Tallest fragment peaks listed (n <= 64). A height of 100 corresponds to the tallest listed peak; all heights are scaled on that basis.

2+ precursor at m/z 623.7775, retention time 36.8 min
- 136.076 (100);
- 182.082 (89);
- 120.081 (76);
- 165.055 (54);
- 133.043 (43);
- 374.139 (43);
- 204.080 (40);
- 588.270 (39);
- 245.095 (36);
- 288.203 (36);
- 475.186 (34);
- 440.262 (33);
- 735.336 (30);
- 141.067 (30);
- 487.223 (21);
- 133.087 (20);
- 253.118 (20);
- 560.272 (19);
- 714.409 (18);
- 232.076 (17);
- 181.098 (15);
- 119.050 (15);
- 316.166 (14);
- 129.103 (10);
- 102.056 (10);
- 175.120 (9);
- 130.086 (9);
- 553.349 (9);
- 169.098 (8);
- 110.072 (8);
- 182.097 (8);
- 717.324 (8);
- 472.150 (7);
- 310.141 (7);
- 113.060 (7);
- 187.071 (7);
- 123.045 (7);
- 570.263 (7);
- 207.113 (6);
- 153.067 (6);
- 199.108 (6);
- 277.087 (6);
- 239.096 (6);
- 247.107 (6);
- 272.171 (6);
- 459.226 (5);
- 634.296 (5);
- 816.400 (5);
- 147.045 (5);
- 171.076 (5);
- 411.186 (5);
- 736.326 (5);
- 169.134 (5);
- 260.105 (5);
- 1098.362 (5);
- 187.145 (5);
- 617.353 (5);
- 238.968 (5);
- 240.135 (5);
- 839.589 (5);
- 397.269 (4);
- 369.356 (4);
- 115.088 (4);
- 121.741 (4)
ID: TPM[Oxidation]EIFVC[Carbamidomethyl]AY
Estimated probability: 0.98
Calculated mass: 1245.5410 Da
Matched intensity: 53%
Backbone bonds with an ion: 6 of 9
Protein's organism: Bos taurus
Cleavage: one end was not made by the enzyme
Fragment annotation: 102.056 [imm E], 120.081 [imm F], 133.043 [imm C(cam)], 136.076 [imm Y], 181.098 [b2-H2O], 182.082 [y1], 199.108 [b2], 253.118 [y2], 374.139 [PM[Oxidation]E internal], 411.186 [b4-CH4SO], 475.186 [b4], 487.223 [PM[Oxidation]EI internal], 560.272 [a5], 570.263 [b5-H2O], 588.270 [b5], 634.296 [PM[Oxidation]EIF internal], 717.324 [b6-H2O], 735.336 [b6], 816.400 [b7-H2O]

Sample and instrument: The sample material stems from Homo sapiens. Enzyme: trypsin. The instrument was Q Exactive, and the fragmentation method was HCD.